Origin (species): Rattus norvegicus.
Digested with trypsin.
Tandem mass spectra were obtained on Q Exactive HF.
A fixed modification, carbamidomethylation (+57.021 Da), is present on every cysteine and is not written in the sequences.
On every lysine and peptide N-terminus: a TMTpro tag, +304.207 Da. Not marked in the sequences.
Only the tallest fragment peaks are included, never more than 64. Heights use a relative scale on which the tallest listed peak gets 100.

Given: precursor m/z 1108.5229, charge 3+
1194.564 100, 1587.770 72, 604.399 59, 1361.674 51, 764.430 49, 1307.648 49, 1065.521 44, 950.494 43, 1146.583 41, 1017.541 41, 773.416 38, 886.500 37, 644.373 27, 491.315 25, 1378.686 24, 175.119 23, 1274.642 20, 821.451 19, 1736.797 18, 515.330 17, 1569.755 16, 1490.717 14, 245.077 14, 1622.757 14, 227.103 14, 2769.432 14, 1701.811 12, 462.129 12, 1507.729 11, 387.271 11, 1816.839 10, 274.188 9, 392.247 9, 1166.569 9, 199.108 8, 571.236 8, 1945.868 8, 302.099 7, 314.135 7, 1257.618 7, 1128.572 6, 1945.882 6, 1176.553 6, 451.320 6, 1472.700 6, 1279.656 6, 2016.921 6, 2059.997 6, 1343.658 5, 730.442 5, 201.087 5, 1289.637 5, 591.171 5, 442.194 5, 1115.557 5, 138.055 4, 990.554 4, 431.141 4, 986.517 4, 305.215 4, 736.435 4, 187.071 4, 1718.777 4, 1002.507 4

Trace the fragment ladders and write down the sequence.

The 3+ precursor at m/z 1108.5229 corresponds to a neutral mass of 3322.547 Da.

Start at 19.018 (water plus a proton) and follow the y series from the C-terminus:
y1 175.119: +156.101 = R
y2 274.188: +99.069 = V
y3 387.271: +113.083 = L/I
y4 515.330: +128.059 = Q
y5 644.373: +129.043 = E
y6 773.416: +129.043 = E
y7 886.500: +113.084 = L/I
y8 1017.541: +131.041 = M
y9 1146.583: +129.042 = E
y10 1274.642: +128.059 = Q
y11 1361.674: +87.032 = S
y12 1490.717: +129.043 = E
y13 1587.770: +97.053 = P
y14 1701.811: +114.041 = N
y15 1816.839: +115.028 = D
y16 1945.882: +129.043 = E
y17 2016.921: +71.039 = A
Mass difference, last y ion to MH+: 1306.63 = an open gap

b series, N-terminal residue first, counted from a proton (1.007):
b1 392.247: +391.240 = S with the terminal +304.21
b2 491.315: +99.068 = V
b3 604.399: +113.084 = L/I
b4 764.430: +160.031 = C(+57.02)
b5 821.451: +57.021 = G
b6 950.494: +129.043 = E
b7 1065.521: +115.027 = D
b8 1194.564: +129.043 = E
b9 1307.648: +113.084 = L/I
b10 1378.686: +71.038 = A
b11 1507.729: +129.043 = E
b12 1622.757: +115.028 = D
b13 1736.797: +114.040 = N

The matching peptide is SVLCGEDEIAEDNPESQEMLEEQLVR; 3322.551 Da is its calculated mass. The masses do not tell L from I, so that choice is not read from the ladders.

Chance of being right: 0.99
Peak identities:
- y1, 175.119
- int(GE), 187.071
- int(PE-CO), 199.108
- int(AE), 201.087
- int(PE), 227.103
- int(ED), 245.077
- y2, 274.188
- int(GED), 302.099
- cleaved tag, 305.215
- int(PES), 314.135
- y3, 387.271
- b1, 392.247
- int(GEDE), 431.141
- int(PESQ), 442.194
- int(CGED), 462.129
- b2, 491.315
- y4, 515.330
- int(PESQE), 571.236
- b3, 604.399
- y5, 644.373
- a4, 736.435
- b4, 764.430
- y6, 773.416
- b5, 821.451
- y7, 886.500
- b6, 950.494
- y8, 1017.541
- b7, 1065.521
- y9-H2O, 1128.572
- y9, 1146.583
- a8, 1166.569
- b8-H2O, 1176.553
- b8, 1194.564
- y10-NH3, 1257.618
- y10, 1274.642
- a9, 1279.656
- b9-H2O, 1289.637
- b9, 1307.648
- y11-H2O, 1343.658
- y11, 1361.674
- b10, 1378.686
- y12-H2O, 1472.700
- y12, 1490.717
- b11, 1507.729
- y13-H2O, 1569.755
- y13, 1587.770
- b12, 1622.757
- y14, 1701.811
- b13-H2O, 1718.777
- b13, 1736.797
- y15, 1816.839
- b15-NH3, 1945.868
- y16, 1945.882
- y17, 2016.921